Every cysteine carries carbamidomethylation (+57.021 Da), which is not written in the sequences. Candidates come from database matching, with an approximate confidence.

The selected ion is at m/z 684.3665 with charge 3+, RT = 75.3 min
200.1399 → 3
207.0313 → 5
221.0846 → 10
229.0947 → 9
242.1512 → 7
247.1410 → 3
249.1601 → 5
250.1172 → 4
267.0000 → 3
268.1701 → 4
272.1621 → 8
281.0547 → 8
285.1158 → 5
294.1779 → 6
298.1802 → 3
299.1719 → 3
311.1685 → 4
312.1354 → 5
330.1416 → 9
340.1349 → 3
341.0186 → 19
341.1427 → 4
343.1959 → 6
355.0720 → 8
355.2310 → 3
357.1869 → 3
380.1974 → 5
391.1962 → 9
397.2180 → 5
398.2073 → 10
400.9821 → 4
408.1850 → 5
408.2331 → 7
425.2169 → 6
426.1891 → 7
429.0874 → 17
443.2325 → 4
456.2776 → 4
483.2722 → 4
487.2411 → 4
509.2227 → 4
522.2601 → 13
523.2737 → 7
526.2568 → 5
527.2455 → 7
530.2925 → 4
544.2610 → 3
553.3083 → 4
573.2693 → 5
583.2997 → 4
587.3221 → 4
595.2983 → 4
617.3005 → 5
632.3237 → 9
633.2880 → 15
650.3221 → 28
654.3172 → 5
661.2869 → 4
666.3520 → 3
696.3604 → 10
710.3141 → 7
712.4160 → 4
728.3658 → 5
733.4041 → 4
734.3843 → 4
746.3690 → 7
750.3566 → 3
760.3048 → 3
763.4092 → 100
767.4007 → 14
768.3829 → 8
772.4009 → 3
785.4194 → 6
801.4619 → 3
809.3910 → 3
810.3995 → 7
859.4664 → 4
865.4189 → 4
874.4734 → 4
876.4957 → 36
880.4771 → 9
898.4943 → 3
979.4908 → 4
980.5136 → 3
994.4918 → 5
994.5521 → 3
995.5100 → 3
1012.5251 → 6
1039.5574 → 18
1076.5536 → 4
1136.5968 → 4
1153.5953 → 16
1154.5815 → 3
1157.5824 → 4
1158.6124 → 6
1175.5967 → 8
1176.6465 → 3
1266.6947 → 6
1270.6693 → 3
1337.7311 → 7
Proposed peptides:
1) GGNTLTGLALNYILQNNFK (confidence 99%)
Formula: C92H147N25O28
Error: -3.4 ppm
Matched intensity: 57%
Cleavages seen: 12 of 18
Assigned peaks: [(763.4092, "y6"), (876.4957, "y7"), (650.3221, "y5"), (1039.5574, "y8"), (1153.5953, "y9"), (633.2880, "y5-NH3"), (767.4007, "b9-H2O"), (522.2601, "y4"), (696.3604, "b8-H2O"), (330.1416, "b4"), (391.1962, "y3-NH3"), (229.0947, "b3"), (880.4771, "b10-H2O"), (768.3829, "b9-NH3"), (272.1621, "LTG internal"), (1175.5967, "b12"), (242.1512, "LQ internal"), (1337.7311, "y11"), (527.2455, "b6-NH3"), (746.3690, "y6-NH3"), (785.4194, "b9"), (1012.5251, "b11"), (343.1959, "TGLA internal"), (1266.6947, "y10"), (425.2169, "b5-H2O"), (294.1779, "y2"), (526.2568, "b6-H2O"), (312.1354, "b4-H2O"), (859.4664, "y7-NH3"), (443.2325, "b5"), (1157.5824, "b12-H2O"), (299.1719, "ALN internal"), (355.2310, "ILQ internal"), (898.4943, "b10"), (995.5100, "b11-NH3"), (1270.6693, "b13-H2O")]

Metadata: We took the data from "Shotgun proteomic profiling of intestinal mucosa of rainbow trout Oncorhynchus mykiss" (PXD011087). The material is from Oncorhynchus mykiss. Sample details: material: posterior intestinal mucosa; treatment: mock exposure (sterile tryptic soya broth); time: 3 days post exposure; extract: FASP tryptic digest. The proteins underwent trypsin digestion. Instrument used: TripleTOF 5600.